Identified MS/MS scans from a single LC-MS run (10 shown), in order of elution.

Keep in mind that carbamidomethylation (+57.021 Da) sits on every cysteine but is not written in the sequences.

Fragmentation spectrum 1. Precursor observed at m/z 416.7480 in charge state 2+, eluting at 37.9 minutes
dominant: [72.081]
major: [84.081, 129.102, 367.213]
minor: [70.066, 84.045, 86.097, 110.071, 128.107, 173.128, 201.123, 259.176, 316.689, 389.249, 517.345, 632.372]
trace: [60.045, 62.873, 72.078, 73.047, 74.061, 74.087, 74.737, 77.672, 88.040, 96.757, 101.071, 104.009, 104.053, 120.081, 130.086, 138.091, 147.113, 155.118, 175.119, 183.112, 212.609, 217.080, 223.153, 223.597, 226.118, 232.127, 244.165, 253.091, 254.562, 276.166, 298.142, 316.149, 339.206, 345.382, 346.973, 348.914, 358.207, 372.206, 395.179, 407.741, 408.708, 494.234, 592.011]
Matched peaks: 175.119 = y1, 276.166 = y2, 389.249 = y3, 517.345 = y4, 259.176 = y4++, 632.372 = y5, 316.689 = y5++, 367.213 = y6++, 201.123 = b2, 316.149 = b3, 358.207 = y6-H2O++, 183.112 = b2-H2O, 298.142 = b3-H2O, 173.128 = a2, 407.741 = precursor-H2O++, 217.080 = internal TD, 72.081 = immonium V, 74.061 = immonium T, 84.081 = immonium K-NH3, 86.097 = immonium L/I, 88.040 = immonium D
Peptide: VTDKLTR (99%)

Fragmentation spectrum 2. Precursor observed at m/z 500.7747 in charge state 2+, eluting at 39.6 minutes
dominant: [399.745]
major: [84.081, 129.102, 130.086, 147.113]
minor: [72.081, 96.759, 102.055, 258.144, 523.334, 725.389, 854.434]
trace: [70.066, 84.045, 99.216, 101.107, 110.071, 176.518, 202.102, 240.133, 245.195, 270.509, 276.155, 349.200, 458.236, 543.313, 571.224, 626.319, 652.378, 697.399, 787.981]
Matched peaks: 147.113 = y1, 276.155 = y2, 543.313 = y5, 399.745 = y7++, 458.236 = b4, 626.319 = b6, 725.389 = b7, 854.434 = b8, 129.102 = y1-H2O, 130.086 = y1-NH3, 258.144 = y2-H2O, 697.399 = a7, 70.066 = immonium P, 72.081 = immonium V, 84.045 = immonium E-H2O, 84.081 = immonium K-NH3, 101.107 = immonium K, 102.055 = immonium E
Peptide: SDVRPAVEK (99%)

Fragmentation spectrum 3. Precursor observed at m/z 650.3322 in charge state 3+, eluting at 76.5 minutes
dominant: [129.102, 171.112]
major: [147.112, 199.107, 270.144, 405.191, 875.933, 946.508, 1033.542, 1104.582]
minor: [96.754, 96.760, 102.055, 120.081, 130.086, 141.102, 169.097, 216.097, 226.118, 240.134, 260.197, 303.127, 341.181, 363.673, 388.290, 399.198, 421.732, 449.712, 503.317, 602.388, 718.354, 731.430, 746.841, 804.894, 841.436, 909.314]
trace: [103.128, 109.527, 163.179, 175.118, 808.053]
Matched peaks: 147.112 = y1, 260.197 = y2, 388.290 = y3, 503.317 = y4, 602.388 = y5, 731.430 = y6, 946.508 = y8, 1033.542 = y9, 1104.582 = y10, 804.894 = y15++, 875.933 = y17++, 199.107 = b2, 270.144 = b3, 341.181 = b4, 129.102 = y1-H2O, 130.086 = y1-NH3, 421.732 = y7-NH3++, 171.112 = a2, 141.102 = internal PA-CO, 169.097 = internal PA, 216.097 = internal NT, 240.134 = internal PAA, 303.127 = internal TSN, 102.055 = immonium E
Peptide: TPAATSNTTASSQEVDKLK (99%)

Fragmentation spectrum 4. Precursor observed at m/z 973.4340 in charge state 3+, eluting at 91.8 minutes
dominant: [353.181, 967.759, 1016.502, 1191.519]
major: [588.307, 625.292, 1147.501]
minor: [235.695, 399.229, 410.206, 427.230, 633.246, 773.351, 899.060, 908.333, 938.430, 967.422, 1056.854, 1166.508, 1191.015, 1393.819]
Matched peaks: 588.307 = y6, 1016.502 = y10, 773.351 = y14++, 938.430 = y17++, 1147.501 = y21++, 1191.015 = y22++, 353.181 = b3, 410.206 = b4, 625.292 = b6, 967.422 = precursor-H2O+++, 967.759 = precursor-NH3+++, 427.230 = internal LQGQ, 1191.519 = y22++ iso1
Peptide: [Gln->pyro-Glu]-QLQGQSSSEDSKDRDEEPTTEPASTGR (90%)

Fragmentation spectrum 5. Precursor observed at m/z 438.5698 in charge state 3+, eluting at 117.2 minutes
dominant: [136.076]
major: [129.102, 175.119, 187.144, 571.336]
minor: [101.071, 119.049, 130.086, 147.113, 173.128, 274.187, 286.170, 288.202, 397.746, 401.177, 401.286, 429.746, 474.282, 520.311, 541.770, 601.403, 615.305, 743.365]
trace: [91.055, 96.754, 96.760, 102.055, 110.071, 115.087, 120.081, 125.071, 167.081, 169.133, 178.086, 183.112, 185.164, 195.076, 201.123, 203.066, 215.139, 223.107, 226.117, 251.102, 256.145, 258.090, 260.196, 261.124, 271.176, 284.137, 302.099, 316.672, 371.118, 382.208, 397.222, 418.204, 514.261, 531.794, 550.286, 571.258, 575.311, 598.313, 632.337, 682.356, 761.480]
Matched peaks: 175.119 = y1, 288.202 = y2, 474.282 = y3, 571.336 = y4, 286.170 = y4++, 550.286 = y8++, 215.139 = b2, 615.305 = b5, 743.365 = b6, 271.176 = y2-NH3, 682.356 = y5-NH3, 541.770 = y8-NH3++, 598.313 = y9-NH3++, 187.144 = a2, 397.222 = internal PWL, 401.177 = internal RED, 514.261 = internal IRED, 101.071 = immonium Q, 102.055 = immonium E
Peptide: TIREDQPWLR (99%)

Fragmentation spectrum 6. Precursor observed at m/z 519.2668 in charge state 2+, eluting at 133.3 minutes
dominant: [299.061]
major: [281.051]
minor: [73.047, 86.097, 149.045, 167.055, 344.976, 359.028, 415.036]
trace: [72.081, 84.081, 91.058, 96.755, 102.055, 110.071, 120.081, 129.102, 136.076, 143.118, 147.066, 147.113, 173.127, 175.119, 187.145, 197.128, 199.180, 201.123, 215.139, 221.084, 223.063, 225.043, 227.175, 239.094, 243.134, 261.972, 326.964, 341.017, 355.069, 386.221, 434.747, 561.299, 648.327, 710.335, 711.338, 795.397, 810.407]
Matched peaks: 175.119 = y1, 561.299 = y5, 648.327 = y6, 795.397 = y7, 243.134 = b2, 215.139 = a2, 72.081 = immonium V, 86.097 = immonium L/I, 102.055 = immonium E, 120.081 = immonium F
Peptide: LEFSTEGVR (90%)

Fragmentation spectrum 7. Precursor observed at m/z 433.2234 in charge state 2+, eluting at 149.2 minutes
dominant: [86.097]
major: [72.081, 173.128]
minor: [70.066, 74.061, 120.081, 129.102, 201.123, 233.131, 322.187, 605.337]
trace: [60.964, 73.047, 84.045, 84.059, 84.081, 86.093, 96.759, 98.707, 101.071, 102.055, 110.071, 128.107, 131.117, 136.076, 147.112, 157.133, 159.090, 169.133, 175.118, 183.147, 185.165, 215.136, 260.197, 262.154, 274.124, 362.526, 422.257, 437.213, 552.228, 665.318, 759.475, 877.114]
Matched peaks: 175.118 = y1, 322.187 = y2, 437.213 = y3, 665.318 = y5, 201.123 = b2, 74.061 = a1, 173.128 = a2, 72.081 = immonium V, 86.097 = immonium L/I, 120.081 = immonium F
Peptide: TVLDDFR (90%)

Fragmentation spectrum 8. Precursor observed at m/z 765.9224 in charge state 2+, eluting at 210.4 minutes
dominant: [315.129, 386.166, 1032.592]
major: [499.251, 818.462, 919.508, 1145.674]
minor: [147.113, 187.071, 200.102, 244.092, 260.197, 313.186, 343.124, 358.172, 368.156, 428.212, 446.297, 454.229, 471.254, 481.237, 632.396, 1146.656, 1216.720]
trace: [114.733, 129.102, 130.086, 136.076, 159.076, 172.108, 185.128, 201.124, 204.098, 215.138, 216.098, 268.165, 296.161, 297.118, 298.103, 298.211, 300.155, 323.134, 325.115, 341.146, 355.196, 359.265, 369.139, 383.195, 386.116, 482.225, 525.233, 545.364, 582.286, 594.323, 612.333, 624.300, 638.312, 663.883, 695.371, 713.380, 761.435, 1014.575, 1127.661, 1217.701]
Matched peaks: 147.113 = y1, 260.197 = y2, 359.265 = y3, 446.297 = y4, 545.364 = y5, 632.396 = y6, 761.435 = y7, 818.462 = y8, 919.508 = y9, 1032.592 = y10, 1145.674 = y11, 1216.720 = y12, 187.071 = b2, 315.129 = b3, 386.166 = b4, 499.251 = b5, 612.333 = b6, 713.380 = b7, 129.102 = y1-H2O, 130.086 = y1-NH3, 1014.575 = y10-H2O, 1127.661 = y11-H2O, 663.883 = y13-H2O++, 297.118 = b3-H2O, 298.103 = b3-NH3, 368.156 = b4-H2O, 369.139 = b4-NH3, 481.237 = b5-H2O, 482.225 = b5-NH3, 594.323 = b6-H2O, 695.371 = b7-H2O, 159.076 = a2, 358.172 = a4, 471.254 = a5, 172.108 = internal QA-CO, 185.128 = internal AI, 200.102 = internal QA, 215.138 = internal LT, 216.098 = internal DQ-CO, 244.092 = internal DQ, 298.211 = internal AIL, 313.186 = internal QAI, 428.212 = internal DQAI
Peptide: ADQAILTGESVSVLK (99%)

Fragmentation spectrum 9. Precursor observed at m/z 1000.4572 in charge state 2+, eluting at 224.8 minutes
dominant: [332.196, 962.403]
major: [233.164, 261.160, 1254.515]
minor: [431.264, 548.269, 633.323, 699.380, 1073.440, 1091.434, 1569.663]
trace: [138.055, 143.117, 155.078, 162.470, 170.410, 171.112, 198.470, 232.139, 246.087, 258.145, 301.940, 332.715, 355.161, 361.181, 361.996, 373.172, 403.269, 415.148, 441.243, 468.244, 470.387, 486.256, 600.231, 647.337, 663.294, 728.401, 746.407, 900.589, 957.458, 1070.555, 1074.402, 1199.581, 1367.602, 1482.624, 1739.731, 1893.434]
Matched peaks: 548.269 = y5, 663.294 = y6, 962.403 = y9, 1091.434 = y10, 1254.515 = y11, 1367.602 = y12, 1482.624 = y13, 1569.663 = y14, 261.160 = b2, 332.196 = b3, 431.264 = b4, 633.323 = b6, 746.407 = b7, 1073.440 = y10-H2O, 728.401 = b7-H2O, 233.164 = a2, 403.269 = a4, 143.117 = internal AV-CO, 171.112 = internal AV, 258.145 = internal AVS, 373.172 = internal AVSD, 415.148 = internal PSDD
Peptide: FIAVSDIYEPSDDGQESK (99%)

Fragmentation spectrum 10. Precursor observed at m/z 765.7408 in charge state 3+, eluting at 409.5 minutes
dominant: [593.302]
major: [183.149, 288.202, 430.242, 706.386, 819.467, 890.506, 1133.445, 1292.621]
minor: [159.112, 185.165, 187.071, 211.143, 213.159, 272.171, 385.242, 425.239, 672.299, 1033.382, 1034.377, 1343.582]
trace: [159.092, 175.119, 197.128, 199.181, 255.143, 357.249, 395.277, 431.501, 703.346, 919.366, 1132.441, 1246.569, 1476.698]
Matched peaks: 175.119 = y1, 272.171 = y2, 430.242 = y4, 593.302 = y5, 706.386 = y6, 819.467 = y7, 890.506 = y8, 213.159 = b2, 385.242 = b4, 1292.621 = b13, 255.143 = y2-NH3, 185.165 = a2, 357.249 = a4, 187.071 = internal GE
Peptide: LVATLGDMASFGELALIYGTPR (90%)

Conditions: Taxonomy: Trichoplax sp. H2. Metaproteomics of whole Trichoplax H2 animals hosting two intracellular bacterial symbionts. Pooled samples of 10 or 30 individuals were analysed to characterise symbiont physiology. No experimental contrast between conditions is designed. FASP digestion of pooled Trichoplax (10 or 30 animals), 0.8-3 ug peptide, nanoLC 75 cm C18 column with 460 min gradient, Q Exactive Plus. The sample: material: whole animals. Digestion was done with trypsin. Tandem mass spectra were obtained by HCD.